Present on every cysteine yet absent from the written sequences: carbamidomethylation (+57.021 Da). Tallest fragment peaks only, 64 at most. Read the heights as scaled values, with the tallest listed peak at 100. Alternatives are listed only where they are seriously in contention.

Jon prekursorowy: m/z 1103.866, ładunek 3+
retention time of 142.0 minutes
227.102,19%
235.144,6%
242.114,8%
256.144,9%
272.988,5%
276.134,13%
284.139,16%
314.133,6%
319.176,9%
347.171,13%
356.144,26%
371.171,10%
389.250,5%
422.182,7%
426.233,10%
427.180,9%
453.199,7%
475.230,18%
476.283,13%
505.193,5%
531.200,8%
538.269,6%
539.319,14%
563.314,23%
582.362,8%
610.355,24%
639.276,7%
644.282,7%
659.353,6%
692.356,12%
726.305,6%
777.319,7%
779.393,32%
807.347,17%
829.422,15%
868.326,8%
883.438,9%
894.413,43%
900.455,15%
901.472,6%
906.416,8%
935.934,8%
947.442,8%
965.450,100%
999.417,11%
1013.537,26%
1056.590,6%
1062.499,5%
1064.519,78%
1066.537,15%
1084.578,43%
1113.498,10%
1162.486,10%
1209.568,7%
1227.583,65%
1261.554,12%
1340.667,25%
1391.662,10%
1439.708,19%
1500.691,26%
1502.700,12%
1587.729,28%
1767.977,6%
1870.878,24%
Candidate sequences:
* AGFAQPSGLALAPEEPWSCLYVADSESSTIR: almost certain
Modifications: only the fixed ones
Calculated mass: 3308.5660 Da
Intensity explained: 82%
Cleavages seen: 20 of 30
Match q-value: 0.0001
Protein match: NHL repeat-containing protein 2 (NHLRC2, A0A671X1Z6)
Location: 400-430
Observed mass: 3308.576 Da
Residues the ladder does not order: A1-F3, P6-L9, P13-E15, P16-W17, T29-R31
Identified fragments: 965.450 y9+; 1064.519 y10+; 1227.583 y11+; 894.413 y8+; 1084.578 b12+; 779.393 y7+; 1587.729 y14+; 1500.691 y13+; 356.144 int(PEE); 1013.537 b11+; 1340.667 y12+; 1870.878 y16+; 563.314 y5+; 227.102 int(PE); 1439.708 b15+; 475.230 b5+; 807.347 int(PWSCLY); 284.139 int(PW); 829.422 b9+; 900.455 b10+; 539.319 int(PSGLAL); 347.171 b4+; 476.283 y4+; 276.134 b3+; 692.356 y6+; 1113.498 y19++; 371.171 int(PWS); 426.233 int(PSGLA); 319.176 a4+; 256.144 int(PW-CO); 427.180 int(APEE); 883.438 b10-NH3+; 935.934 y16++; 242.114 int(PSG); 531.200 int(PWSC); 947.442 y9-H2O+; 644.282 int(PWSCL); 1209.568 y11-H2O+; 639.276 int(PEEPW); 453.199 int(PEEP); 726.305 int(PEEPWS); 389.250 y3+

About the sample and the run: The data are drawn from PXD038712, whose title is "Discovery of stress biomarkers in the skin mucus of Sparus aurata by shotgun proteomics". Derived from Sparus aurata. Experimental condition: material: skin mucus; treatment: hypoxia. Enzymatic digestion was performed using trypsin. Acquisition was done on Q Exactive.